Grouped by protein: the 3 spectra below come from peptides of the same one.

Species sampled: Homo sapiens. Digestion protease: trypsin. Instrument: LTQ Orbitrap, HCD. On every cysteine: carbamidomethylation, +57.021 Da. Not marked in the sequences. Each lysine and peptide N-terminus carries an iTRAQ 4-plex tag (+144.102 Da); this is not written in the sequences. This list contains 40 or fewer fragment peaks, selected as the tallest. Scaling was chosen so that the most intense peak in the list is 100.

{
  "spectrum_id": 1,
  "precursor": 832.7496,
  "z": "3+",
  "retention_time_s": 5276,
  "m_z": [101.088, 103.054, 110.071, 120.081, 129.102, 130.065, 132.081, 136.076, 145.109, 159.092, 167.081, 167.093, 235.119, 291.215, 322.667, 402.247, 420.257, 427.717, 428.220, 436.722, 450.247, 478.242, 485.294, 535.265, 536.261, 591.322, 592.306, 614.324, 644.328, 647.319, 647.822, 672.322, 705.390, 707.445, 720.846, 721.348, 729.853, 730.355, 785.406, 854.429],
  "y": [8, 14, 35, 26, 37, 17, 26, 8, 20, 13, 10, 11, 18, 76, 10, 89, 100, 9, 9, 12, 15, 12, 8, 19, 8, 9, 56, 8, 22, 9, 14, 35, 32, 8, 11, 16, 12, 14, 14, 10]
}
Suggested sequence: EGFGHLSPTGTTEFWLGN[Deamidated]EK
Reliability: high
Fragment annotation:
420.257 → y2
402.247 → y2-H2O
291.215 → y1
592.306 → y4
672.322 → b5
110.071 → imm(H)
705.390 → y5
120.081 → imm(F)
644.328 → a5
145.109 → tag ion
535.265 → b4
721.348 → b13-H2O(2+) M+1
450.247 → a3
730.355 → b13(2+) M+1
785.406 → b6
159.092 → imm(W)
729.853 → b13(2+)
436.722 → b7(2+)
478.242 → b3
720.846 → b13-H2O(2+)
854.429 → b7-H2O
428.220 → b7-H2O(2+) M+1
427.717 → b7-H2O(2+)

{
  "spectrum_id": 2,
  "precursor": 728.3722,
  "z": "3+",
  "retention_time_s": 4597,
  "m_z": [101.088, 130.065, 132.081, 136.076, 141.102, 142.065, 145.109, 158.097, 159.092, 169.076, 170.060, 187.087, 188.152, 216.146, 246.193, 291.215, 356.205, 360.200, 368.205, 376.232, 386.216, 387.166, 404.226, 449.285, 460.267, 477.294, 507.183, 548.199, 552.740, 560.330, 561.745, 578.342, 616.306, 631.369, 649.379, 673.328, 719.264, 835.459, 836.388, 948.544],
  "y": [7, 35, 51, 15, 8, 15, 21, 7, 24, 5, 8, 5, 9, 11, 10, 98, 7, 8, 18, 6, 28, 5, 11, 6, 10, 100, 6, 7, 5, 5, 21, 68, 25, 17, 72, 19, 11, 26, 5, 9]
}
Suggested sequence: ASTPN[Deamidated]GYDNGIIWATWK
Reliability: high
Fragment annotation:
477.294 → y2
291.215 → y1
649.379 → y4
578.342 → y3
386.216 → b3-H2O
835.459 → y5
616.306 → b5
159.092 → imm(W)
145.109 → tag ion
673.328 → b6
631.369 → y4-H2O
136.076 → imm(Y)
216.146 → b1
404.226 → b3
460.267 → y2-NH3
188.152 → a1
948.544 → y6
548.199 → internal PN[Deamidated]GYD
376.232 → a3
560.330 → y3-H2O
836.388 → b7

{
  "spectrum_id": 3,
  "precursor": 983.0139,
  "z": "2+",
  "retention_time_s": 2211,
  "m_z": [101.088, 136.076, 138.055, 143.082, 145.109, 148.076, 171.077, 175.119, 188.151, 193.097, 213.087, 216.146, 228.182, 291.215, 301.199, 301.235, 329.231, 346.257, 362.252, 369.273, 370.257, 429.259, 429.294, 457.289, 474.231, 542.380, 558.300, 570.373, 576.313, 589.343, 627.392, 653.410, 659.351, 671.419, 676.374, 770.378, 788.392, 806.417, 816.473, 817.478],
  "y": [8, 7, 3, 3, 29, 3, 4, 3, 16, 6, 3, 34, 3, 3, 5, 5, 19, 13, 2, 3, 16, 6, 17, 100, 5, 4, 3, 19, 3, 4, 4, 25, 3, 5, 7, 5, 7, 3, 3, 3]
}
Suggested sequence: AIQLTYNPDESSKPN
Reliability: high
Fragment annotation:
457.289 → b3
216.146 → b1
145.109 → tag ion
653.410 → b5-H2O
329.231 → b2
570.373 → b4
429.294 → a3
370.257 → internal KP
188.151 → a1
788.392 → y6-NH3
136.076 → imm(Y)
676.374 → y5
301.235 → a2
671.419 → b5
542.380 → a4
589.343 → y4
659.351 → y5-NH3
576.313 → internal ESSK
817.478 → b6-H2O M+1
816.473 → b6-H2O
213.087 → y2-NH3

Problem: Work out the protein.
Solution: Fibrinogen gamma chain (FGG, P02679).

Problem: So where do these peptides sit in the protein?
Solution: AIQLTYNPDESSKPN (89-103), EGFGHLSPTGTTEFWLGNEK (239-258), ASTPNGYDNGIIWATWK (383-399).

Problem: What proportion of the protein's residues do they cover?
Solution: 52 of 453 amino acid residues (11%).